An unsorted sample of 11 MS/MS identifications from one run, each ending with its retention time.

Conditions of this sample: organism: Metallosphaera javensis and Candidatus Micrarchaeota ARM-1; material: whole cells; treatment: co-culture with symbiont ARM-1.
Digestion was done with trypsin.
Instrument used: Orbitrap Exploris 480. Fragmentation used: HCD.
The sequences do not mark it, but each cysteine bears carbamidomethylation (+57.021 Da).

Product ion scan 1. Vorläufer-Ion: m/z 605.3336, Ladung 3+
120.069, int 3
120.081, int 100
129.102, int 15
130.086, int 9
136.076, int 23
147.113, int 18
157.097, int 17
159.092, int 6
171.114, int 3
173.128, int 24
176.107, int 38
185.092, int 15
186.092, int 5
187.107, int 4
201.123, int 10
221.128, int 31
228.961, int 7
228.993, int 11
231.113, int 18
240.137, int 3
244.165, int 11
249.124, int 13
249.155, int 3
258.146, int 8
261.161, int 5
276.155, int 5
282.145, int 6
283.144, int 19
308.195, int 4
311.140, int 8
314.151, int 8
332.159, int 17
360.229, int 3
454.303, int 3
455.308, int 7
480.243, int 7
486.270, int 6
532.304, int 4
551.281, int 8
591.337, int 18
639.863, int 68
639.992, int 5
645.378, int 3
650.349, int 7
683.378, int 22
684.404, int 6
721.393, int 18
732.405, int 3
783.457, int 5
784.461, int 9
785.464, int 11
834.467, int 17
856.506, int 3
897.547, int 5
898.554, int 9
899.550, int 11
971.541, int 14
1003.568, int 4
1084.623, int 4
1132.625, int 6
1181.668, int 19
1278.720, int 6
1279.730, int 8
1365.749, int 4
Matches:
* FTTVSPPLHIAVAGFEK | 0.99
Peaks accounted for: 120.081 [immonium F], 129.102 [y1-H2O], 130.086 [y1-NH3], 147.113 [y1], 157.097 [internal SP-CO], 171.114 [internal AV], 173.128 [internal TV-CO], 185.092 [internal SP], 187.107 [internal VS], 201.123 [internal TV], 221.128 [a2], 231.113 [b2-H2O], 249.124 [b2], 258.146 [y2-H2O], 276.155 [y2], 282.145 [internal SPP], 308.195 [internal PPL], 332.159 [b3-H2O], 480.243 [y4], 486.270 [y9++], 551.281 [y5], 591.337 [y11++], 639.863 [y12++], 650.349 [y6], 683.378 [y13++], 721.393 [y7], 834.467 [y8], 971.541 [y9], 1084.623 [y10], 1181.668 [y11], 1278.720 [y12], 1279.730 [y12 isotope], 1365.749 [y13]
Elution time: 57.3 minutes

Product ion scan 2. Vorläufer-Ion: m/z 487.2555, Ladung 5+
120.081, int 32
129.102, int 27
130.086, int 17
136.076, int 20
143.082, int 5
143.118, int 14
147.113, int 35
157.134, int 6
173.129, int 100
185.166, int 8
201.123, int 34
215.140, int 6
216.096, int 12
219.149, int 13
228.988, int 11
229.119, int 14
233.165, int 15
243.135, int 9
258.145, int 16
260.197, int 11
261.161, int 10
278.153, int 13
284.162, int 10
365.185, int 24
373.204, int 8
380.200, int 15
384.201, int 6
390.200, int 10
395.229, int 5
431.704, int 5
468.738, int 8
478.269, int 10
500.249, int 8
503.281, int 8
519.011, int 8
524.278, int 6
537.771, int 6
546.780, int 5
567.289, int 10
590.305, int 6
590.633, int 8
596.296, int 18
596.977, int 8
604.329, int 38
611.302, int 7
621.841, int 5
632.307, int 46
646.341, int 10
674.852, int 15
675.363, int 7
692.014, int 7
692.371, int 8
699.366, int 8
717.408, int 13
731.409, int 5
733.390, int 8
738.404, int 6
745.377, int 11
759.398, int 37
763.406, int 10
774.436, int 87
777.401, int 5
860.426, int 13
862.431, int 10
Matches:
* LFVHSTGHGVGIEVHESPAISMK | 0.99
Peaks accounted for: 120.081 [immonium F], 129.102 [y1-H2O], 130.086 [y1-NH3], 147.113 [y1], 233.165 [a2], 261.161 [b2], 278.153 [y2], 365.185 [y3], 384.201 [internal FVH], 468.738 [b9++], 478.269 [y4], 500.249 [y9++], 524.278 [b15+++], 546.780 [b11++], 567.289 [b16+++], 596.296 [b17+++], 733.390 [y7], 777.401 [y15++], 862.431 [y8]
Elution time: 37.9 minutes

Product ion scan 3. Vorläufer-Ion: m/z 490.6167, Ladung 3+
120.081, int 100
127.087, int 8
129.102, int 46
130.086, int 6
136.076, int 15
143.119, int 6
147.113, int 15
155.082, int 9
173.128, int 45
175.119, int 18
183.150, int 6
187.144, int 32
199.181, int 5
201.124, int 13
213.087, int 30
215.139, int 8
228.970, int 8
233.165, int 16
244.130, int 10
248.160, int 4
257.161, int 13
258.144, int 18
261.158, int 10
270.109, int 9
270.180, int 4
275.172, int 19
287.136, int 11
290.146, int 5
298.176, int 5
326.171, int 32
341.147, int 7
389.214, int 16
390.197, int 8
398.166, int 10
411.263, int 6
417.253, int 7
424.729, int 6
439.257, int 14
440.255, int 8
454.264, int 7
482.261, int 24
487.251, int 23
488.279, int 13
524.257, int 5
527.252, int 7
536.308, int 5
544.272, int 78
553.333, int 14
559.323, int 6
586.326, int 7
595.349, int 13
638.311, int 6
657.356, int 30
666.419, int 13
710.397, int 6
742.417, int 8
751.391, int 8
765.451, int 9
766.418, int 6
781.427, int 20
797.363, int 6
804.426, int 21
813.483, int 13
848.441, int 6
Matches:
* VKPDIIFLGPDQK | 0.99
Peaks accounted for: 120.081 [immonium F], 127.087 [internal GP-CO], 129.102 [y1-H2O], 130.086 [y1-NH3], 147.113 [y1], 155.082 [internal GP], 213.087 [internal PD], 233.165 [internal IF-CO], 244.130 [y4++], 257.161 [y2-H2O], 258.144 [y2-NH3], 261.158 [internal IF], 270.109 [internal GPD], 275.172 [y2], 326.171 [internal PDI], 341.147 [internal PDQ], 390.197 [y3], 398.166 [internal GPDQ], 439.257 [internal PDII], 440.255 [b4], 454.264 [internal KPDI], 487.251 [y4], 527.252 [y5-NH3], 536.308 [b5-NH3], 544.272 [y5], 553.333 [b5], 586.326 [internal PDIIF], 657.356 [y6], 666.419 [b6], 804.426 [y7], 813.483 [b7]
Elution time: 46.2 minutes

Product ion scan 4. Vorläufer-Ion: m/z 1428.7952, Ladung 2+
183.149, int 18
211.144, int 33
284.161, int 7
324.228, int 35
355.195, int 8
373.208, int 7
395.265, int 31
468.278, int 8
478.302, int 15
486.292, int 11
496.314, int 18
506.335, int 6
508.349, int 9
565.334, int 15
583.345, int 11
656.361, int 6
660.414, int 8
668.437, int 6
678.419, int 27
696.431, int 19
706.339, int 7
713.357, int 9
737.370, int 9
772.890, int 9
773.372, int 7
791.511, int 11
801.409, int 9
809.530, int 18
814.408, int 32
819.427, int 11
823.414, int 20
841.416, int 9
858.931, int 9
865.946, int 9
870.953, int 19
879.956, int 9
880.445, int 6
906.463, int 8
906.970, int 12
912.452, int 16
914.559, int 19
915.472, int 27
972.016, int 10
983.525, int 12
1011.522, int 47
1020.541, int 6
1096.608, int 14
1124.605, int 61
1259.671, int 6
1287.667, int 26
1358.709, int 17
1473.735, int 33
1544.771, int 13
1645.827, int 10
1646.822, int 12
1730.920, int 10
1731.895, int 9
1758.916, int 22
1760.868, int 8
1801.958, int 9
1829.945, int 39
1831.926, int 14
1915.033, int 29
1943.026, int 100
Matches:
* IRENAEQAVIYADATLALPILATSLIS | 0.99
Peaks accounted for: 183.149 [internal LP-CO], 211.144 [internal LP], 324.228 [internal LPI], 373.208 [internal LATS], 395.265 [internal LALP], 496.314 [internal PILAT], 583.345 [internal PILATS], 713.357 [b6], 737.370 [b13++], 772.890 [b14++], 814.408 [b15-H2O++], 823.414 [b15++], 841.416 [b7], 870.953 [b16-H2O++], 879.956 [b16++], 906.463 [b17-H2O++], 906.970 [b17-NH3++], 912.452 [b8], 914.559 [y9], 915.472 [b17++], 972.016 [b18++], 983.525 [a9], 1011.522 [b9], 1020.541 [b19++], 1096.608 [a10], 1124.605 [b10], 1259.671 [a11], 1287.667 [b11], 1358.709 [b12], 1473.735 [b13], 1544.771 [b14], 1645.827 [b15], 1646.822 [b15 isotope], 1758.916 [b16], 1829.945 [b17], 1915.033 [a18], 1943.026 [b18]
Elution time: 80.8 minutes

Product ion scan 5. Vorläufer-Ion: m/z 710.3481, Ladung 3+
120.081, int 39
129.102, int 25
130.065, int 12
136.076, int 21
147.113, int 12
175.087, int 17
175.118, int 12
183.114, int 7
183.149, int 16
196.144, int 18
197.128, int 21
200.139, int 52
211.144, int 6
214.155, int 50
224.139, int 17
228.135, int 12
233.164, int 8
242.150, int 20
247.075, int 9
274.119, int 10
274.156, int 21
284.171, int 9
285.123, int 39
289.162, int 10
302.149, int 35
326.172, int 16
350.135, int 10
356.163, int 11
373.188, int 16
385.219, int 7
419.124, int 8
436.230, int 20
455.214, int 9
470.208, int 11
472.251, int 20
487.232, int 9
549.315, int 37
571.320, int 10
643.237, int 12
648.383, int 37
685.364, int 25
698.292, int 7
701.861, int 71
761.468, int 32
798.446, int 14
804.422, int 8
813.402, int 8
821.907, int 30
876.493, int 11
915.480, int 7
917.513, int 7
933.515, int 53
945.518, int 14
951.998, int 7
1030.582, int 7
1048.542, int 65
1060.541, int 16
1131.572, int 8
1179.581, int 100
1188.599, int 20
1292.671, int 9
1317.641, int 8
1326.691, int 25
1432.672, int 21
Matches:
* VWSNPLDEGADFLNVSTHK | 0.99
Peaks accounted for: 120.081 [immonium F], 129.102 [y1-H2O], 147.113 [y1], 284.171 [y2], 326.172 [internal PLD], 373.188 [b3], 385.219 [y3], 455.214 [internal PLDE], 470.208 [b4-NH3], 472.251 [y4], 487.232 [b4], 571.320 [y5], 685.364 [y6], 798.446 [y7], 821.907 [y15++], 945.518 [y8], 1060.541 [y9], 1131.572 [y10], 1188.599 [y11], 1317.641 [y12], 1432.672 [y13]
Elution time: 63.7 minutes

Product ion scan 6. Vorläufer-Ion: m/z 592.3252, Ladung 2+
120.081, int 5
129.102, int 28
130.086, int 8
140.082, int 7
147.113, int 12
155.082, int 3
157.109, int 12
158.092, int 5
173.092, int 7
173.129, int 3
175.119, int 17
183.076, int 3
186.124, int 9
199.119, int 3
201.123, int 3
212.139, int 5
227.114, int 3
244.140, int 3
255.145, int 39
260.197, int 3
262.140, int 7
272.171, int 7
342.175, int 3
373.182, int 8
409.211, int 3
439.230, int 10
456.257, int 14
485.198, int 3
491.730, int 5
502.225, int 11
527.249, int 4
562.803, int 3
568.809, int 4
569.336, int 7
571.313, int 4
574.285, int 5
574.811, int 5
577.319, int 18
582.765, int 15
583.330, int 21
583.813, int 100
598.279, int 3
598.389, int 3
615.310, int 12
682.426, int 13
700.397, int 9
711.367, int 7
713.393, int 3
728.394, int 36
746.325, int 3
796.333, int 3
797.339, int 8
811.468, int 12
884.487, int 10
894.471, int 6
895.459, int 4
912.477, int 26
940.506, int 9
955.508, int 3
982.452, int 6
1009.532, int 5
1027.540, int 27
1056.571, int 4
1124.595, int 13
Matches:
* RSEELLPSPR | 0.99
Peaks accounted for: 157.109 [y1-H2O], 158.092 [y1-NH3], 175.119 [y1], 227.114 [b2-NH3], 244.140 [b2], 255.145 [y2-NH3], 272.171 [y2], 342.175 [y3-NH3], 373.182 [b3], 439.230 [y4-NH3], 456.257 [y4], 485.198 [b4-NH3], 502.225 [b4], 569.336 [y5], 583.813 [precursor-NH3++], 598.279 [b5-NH3], 615.310 [b5], 682.426 [y6], 700.397 [a6], 711.367 [b6-NH3], 728.394 [b6], 811.468 [y7], 884.487 [a8], 894.471 [b8-H2O], 895.459 [b8-NH3], 912.477 [b8], 940.506 [y8], 1009.532 [b9], 1027.540 [y9]
Elution time: 26.3 minutes

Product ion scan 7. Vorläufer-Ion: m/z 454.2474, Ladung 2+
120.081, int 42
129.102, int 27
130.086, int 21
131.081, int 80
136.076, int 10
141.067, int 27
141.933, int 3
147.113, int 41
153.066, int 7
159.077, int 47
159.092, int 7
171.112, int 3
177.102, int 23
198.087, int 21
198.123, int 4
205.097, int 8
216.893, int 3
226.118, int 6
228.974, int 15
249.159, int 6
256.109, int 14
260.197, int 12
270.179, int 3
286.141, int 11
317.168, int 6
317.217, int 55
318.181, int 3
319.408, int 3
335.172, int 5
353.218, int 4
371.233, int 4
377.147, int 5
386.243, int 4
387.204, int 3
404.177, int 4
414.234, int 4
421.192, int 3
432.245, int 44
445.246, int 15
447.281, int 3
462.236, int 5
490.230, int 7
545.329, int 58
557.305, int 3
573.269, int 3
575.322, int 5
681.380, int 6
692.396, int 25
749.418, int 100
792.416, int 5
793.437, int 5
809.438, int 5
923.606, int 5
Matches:
* GTGFLDGLK | 0.99
Peaks accounted for: 120.081 [immonium F], 129.102 [y1-H2O], 130.086 [y1-NH3], 131.081 [a2], 141.067 [b2-H2O], 147.113 [y1], 159.077 [b2], 171.112 [internal GL], 177.102 [internal GF-CO], 198.087 [b3-H2O], 205.097 [internal GF], 260.197 [y2], 286.141 [internal LDG], 317.217 [y3], 318.181 [internal GFL], 414.234 [y4-H2O], 432.245 [y4], 445.246 [precursor-H2O++], 545.329 [y5], 573.269 [b6-H2O], 692.396 [y6], 749.418 [y7]
Elution time: 45.2 minutes

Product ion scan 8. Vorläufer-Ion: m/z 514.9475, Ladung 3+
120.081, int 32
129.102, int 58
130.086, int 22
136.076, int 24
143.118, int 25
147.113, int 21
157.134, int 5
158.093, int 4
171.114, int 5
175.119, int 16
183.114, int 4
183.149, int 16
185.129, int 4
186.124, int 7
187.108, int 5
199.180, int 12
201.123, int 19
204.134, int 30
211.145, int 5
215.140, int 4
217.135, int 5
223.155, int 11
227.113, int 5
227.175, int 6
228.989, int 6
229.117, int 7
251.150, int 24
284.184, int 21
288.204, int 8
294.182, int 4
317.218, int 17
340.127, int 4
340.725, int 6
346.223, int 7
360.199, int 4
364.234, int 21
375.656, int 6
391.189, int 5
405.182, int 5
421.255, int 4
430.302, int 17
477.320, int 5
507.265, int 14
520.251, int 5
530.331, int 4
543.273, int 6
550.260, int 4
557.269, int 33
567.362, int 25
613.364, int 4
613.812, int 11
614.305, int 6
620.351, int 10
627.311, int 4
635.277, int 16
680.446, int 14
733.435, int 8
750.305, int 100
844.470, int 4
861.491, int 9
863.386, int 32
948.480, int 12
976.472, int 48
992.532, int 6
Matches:
* SREFDDILHLIGK | 0.99
Peaks accounted for: 120.081 [immonium F], 129.102 [y1-H2O], 130.086 [y1-NH3], 143.118 [internal IG-CO], 147.113 [y1], 171.114 [internal IG], 186.124 [y2-H2O], 187.108 [y2-NH3], 199.180 [internal IL-CO], 201.123 [internal DI-CO], 204.134 [y2], 223.155 [internal LH-CO], 227.113 [b2-NH3], 227.175 [internal IL], 229.117 [internal DI], 251.150 [internal LH], 284.184 [y5++], 317.218 [y3], 340.725 [y6++], 364.234 [internal ILH], 375.656 [b6++], 421.255 [internal HLIG], 430.302 [y4], 477.320 [internal ILHL], 520.251 [b4], 557.269 [b9++], 567.362 [y5], 613.812 [b10++], 635.277 [b5], 680.446 [y6], 750.305 [b6], 863.386 [b7], 948.480 [a8], 976.472 [b8]
Elution time: 60.2 minutes

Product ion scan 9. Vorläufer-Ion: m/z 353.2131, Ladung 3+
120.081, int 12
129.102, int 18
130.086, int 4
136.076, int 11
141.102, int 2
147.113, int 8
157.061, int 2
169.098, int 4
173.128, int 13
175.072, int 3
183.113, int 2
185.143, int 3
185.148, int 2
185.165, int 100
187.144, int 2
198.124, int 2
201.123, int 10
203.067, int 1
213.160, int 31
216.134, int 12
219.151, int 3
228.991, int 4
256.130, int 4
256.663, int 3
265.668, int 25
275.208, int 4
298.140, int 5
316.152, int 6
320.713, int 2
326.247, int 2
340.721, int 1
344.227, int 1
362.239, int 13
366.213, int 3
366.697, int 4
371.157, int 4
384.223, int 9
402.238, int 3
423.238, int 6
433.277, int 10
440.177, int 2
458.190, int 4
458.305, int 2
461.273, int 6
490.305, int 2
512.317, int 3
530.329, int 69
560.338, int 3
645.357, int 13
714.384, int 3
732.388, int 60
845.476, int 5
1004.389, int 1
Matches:
* IVISDPASKK | 0.99
Peaks accounted for: 129.102 [y1-H2O], 130.086 [y1-NH3], 141.102 [internal PA-CO], 147.113 [y1], 169.098 [internal PA], 173.128 [internal IS-CO], 175.072 [internal SD-CO], 183.113 [internal IS-H2O], 185.165 [a2], 198.124 [internal SK-H2O], 201.123 [internal IS], 203.067 [internal SD], 213.160 [b2], 216.134 [internal SK], 256.130 [internal PAS], 256.663 [y5-H2O++], 265.668 [y5++], 275.208 [y2], 298.140 [internal ISD-H2O], 316.152 [internal ISD], 326.247 [b3], 344.227 [y3-H2O], 362.239 [y3], 366.697 [y7++], 371.157 [internal SDPA], 384.223 [internal PASK], 423.238 [y8++], 433.277 [y4], 512.317 [y5-H2O], 530.329 [y5], 645.357 [y6], 714.384 [y7-H2O], 732.388 [y7], 845.476 [y8]
Elution time: 22.1 minutes

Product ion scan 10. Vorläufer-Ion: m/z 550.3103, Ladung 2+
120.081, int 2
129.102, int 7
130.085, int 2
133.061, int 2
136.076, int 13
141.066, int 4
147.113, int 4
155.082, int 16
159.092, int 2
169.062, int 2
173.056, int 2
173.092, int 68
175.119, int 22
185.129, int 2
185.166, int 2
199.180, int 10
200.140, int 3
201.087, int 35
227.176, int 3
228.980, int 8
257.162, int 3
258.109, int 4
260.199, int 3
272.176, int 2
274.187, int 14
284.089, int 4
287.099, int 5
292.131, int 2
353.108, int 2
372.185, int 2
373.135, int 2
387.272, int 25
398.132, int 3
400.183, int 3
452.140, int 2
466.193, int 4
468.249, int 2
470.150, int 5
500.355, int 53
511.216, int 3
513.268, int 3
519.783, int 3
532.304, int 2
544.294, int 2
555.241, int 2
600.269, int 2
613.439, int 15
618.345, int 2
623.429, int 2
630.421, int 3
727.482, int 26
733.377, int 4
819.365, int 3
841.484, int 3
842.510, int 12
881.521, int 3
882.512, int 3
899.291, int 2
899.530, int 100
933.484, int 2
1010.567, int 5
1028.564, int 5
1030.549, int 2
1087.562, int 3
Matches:
* AEGDNLLLVR | 0.99
Peaks accounted for: 173.056 [internal GD], 173.092 [a2], 175.119 [y1], 199.180 [internal LL-CO], 201.087 [b2], 227.176 [internal LL], 257.162 [y2-NH3], 258.109 [b3], 274.187 [y2], 287.099 [internal GDN], 373.135 [b4], 387.272 [y3], 400.183 [internal GDNL], 470.150 [b5-NH3], 500.355 [y4], 600.269 [b6], 613.439 [y5], 727.482 [y6], 842.510 [y7], 881.521 [y8-H2O], 882.512 [y8-NH3], 899.530 [y8], 1010.567 [y9-H2O], 1028.564 [y9]
Elution time: 44.1 minutes

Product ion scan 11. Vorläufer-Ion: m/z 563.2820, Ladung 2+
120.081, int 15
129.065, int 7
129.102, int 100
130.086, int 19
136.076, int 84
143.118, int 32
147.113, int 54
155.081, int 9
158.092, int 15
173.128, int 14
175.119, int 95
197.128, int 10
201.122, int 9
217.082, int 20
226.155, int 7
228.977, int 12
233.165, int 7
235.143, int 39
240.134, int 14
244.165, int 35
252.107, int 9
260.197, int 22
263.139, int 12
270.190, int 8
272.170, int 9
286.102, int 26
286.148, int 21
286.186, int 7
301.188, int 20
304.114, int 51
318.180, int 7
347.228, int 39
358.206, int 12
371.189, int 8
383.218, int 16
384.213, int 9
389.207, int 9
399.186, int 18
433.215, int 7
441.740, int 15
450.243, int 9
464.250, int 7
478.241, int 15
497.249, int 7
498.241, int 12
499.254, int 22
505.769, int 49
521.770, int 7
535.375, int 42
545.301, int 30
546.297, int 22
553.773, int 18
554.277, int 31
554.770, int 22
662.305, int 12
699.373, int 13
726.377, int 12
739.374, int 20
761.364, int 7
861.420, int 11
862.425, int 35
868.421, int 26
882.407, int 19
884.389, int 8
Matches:
* EKEGAFYGPK | 0.99
Peaks accounted for: 120.081 [immonium F], 129.102 [y1-H2O], 130.086 [y1-NH3], 136.076 [immonium Y], 147.113 [y1], 226.155 [y2-H2O], 240.134 [b2-H2O], 244.165 [y2], 301.188 [y3], 464.250 [y4], 554.277 [precursor-H2O++], 554.770 [precursor-NH3++], 662.305 [b6], 739.374 [y7], 868.421 [y8], 882.407 [b8]
Elution time: 22.3 minutes